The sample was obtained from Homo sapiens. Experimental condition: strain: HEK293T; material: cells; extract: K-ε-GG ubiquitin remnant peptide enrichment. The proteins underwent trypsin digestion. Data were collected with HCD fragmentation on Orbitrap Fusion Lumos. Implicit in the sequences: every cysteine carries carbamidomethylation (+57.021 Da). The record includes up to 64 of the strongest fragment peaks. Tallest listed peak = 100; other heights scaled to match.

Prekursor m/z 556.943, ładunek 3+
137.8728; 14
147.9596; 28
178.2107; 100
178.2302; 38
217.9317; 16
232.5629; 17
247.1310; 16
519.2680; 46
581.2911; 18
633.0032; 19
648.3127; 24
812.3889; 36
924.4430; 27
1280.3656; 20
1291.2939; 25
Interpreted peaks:
519.27,y4
648.31,y5 +E
924.44,y7 +LY
Match: K(+114.04)WNTTLYEGTWR
Reliability: 0.90
PTMs: a diglycine remnant of ubiquitin on K1; Elemental formula: C76H109N21O22; Share of listed intensity explained: 22%; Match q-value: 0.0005; Source protein: Calpain-1 catalytic subunit (CAPN1, P07384); Residues: 365-376; Taxon: Homo sapiens; Observed mass: 1667.807 Da; Order taken from the database: K1-T5, L6-Y7, G9-R12